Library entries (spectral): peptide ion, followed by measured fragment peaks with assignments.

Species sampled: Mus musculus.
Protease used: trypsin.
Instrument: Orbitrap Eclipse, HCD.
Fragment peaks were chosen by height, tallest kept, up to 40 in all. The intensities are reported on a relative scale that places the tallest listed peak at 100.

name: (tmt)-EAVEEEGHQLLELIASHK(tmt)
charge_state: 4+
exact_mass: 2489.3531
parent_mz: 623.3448
peaks:
  - [110.071, 77, "immonium H"]
  - [120.081, 11]
  - [136.076, 10]
  - [167.092, 9, "internal GH-CO"]
  - [181.576, 27]
  - [195.087, 7, "internal GH"]
  - [199.180, 8]
  - [225.098, 9, "internal SH"]
  - [230.170, 56, "whole tag"]
  - [243.134, 14, "internal LE"]
  - [248.180, 9]
  - [257.171, 45, "y2++"]
  - [300.687, 21, "y3++"]
  - [336.205, 13, "y4++"]
  - [356.217, 10, "internal LLE"]
  - [359.213, 12, "b1"]
  - [376.275, 93, "y1"]
  - [430.249, 18, "b2"]
  - [513.334, 48, "y2"]
  - [529.317, 25, "b3"]
  - [541.769, 22]
  - [555.766, 30, "b8++"]
  - [564.279, 39]
  - [600.366, 49, "y3"]
  - [605.798, 18]
  - [610.790, 11, "b9-H2O++"]
  - [619.795, 100, "b9++"]
  - [658.360, 31, "b4"]
  - [662.340, 7]
  - [671.403, 52, "y4"]
  - [676.337, 60, "b10++"]
  - [732.879, 24, "b11++"]
  - [784.487, 14, "y5"]
  - [787.402, 30, "b5"]
  - [788.890, 8, "b12-NH3++"]
  - [797.400, 53, "b12++"]
  - [853.942, 8, "b13++"]
  - [916.444, 25, "b6"]
  - [973.465, 52, "b7"]
  - [1110.524, 12, "b8"]
P(correct): 0.99